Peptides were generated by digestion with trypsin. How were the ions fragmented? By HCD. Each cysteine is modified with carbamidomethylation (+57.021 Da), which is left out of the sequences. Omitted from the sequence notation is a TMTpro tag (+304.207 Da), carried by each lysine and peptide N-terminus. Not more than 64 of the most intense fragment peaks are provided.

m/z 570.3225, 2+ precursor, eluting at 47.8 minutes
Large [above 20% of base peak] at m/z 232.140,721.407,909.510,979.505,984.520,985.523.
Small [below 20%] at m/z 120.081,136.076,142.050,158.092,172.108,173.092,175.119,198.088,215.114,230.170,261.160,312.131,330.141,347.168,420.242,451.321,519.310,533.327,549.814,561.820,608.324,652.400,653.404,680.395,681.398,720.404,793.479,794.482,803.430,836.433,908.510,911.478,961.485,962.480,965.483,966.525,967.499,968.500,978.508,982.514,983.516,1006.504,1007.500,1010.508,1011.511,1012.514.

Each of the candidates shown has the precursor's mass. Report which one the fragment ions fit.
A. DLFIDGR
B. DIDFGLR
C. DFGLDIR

Result: A, DLFIDGR.

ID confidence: confident
Peak annotations:
mz,ion
232.140,y2
908.510,b5
720.404,y6
420.242,b1
680.395,b3
158.092,y1-17
175.119,y1
533.327,b2
215.114,y2-17
120.081,imm F
793.479,b4
330.141,y3-17
347.168,y3
652.400,a3